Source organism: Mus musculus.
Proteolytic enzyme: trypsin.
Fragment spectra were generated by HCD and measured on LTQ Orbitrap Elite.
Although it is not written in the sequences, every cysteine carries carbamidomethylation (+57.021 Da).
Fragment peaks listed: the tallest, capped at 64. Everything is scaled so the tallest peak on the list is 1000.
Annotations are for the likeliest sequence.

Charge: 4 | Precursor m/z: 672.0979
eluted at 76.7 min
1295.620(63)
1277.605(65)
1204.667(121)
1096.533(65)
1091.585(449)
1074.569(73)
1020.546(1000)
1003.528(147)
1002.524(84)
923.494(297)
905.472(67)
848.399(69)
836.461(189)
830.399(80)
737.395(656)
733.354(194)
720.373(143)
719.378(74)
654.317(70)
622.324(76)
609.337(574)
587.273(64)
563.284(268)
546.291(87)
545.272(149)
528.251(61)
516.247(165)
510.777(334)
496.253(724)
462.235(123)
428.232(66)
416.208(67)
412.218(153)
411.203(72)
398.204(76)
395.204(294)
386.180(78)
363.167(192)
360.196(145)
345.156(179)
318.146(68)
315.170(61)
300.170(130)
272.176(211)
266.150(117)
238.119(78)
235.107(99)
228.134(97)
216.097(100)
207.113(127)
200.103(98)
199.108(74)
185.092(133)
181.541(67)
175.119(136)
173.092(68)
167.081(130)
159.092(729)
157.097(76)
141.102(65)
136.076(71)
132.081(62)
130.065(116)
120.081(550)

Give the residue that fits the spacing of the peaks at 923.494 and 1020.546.
The observed gap, 97.052, agrees with the residue mass of proline (P), 97.053.

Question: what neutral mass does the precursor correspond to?
Neutral mass: 2684.362 Da; formula: (m/z − 1.00728) × 4.

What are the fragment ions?
m/z 175.119: y1
m/z 395.204: y3
m/z 496.253: y4
m/z 609.337: y5
m/z 737.395: y6
m/z 836.461: y7
m/z 923.494: y8
m/z 1020.546: y9
m/z 510.777: y9++
m/z 1091.585: y10
m/z 546.291: y10++
m/z 1204.667: y11
m/z 235.107: b2
m/z 363.167: b3
m/z 462.235: b4
m/z 563.284: b5
m/z 1096.533: b10
m/z 1295.620: b12
m/z 719.378: y6-H2O
m/z 720.373: y6-NH3
m/z 360.196: y6-H2O++
m/z 1003.528: y9-NH3
m/z 1074.569: y10-NH3
m/z 345.156: b3-H2O
m/z 545.272: b5-H2O
m/z 830.399: b8-H2O
m/z 1277.605: b12-H2O
m/z 207.113: a2
m/z 157.097: internal PS-CO
m/z 167.081: internal PS-H2O
m/z 173.092: internal TA
m/z 185.092: internal PS
m/z 199.108: internal TP
m/z 200.103: internal AQ
m/z 216.097: internal SQ
m/z 228.134: internal QV
m/z 272.176: internal WI-CO
m/z 300.170: internal WI
m/z 386.180: internal AQW
m/z 412.218: internal PSVQ
m/z 428.232: internal QWI
m/z 120.081: immonium F
m/z 136.076: immonium Y
m/z 159.092: immonium W

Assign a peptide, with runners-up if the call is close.
FSQVTPTSFTAQWIAPSVQLTGYR, probability 0.99

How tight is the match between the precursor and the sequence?
The m/z should be 672.0972 in theory, so the error is +1.0 ppm.